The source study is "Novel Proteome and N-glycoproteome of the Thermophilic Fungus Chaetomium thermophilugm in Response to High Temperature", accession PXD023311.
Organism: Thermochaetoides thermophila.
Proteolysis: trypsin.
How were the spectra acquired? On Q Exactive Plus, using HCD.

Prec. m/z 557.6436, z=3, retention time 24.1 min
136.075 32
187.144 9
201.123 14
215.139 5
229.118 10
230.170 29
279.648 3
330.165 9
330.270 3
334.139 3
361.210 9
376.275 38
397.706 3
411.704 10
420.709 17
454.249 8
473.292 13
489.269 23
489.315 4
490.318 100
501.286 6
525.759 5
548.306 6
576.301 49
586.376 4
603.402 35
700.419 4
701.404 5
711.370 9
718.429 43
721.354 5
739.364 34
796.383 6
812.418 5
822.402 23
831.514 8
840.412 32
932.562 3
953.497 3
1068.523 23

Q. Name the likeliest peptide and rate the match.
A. (tmt)-MQSYTLDLNK(tmt)
Confidence: firm, 99%

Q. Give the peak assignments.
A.
ion	m/z
immonium Y	136.075
int(TL-28)	187.144
int(LD-28)	201.123
int(TL)	215.139
int(LD)	229.118
cleaved tag	230.170
int(TLD)	330.165
b1	361.210
y1	376.275
y2-17	473.292
b2	489.269
y2	490.318
b3	576.301
y3-17	586.376
y3	603.402
y4-18	700.419
y4-17	701.404
a4	711.370
y4	718.429
b4-18	721.354
b4	739.364
a5	812.418
b5-18	822.402
y5	831.514
b5	840.412
y6	932.562
b6	953.497
b7	1068.523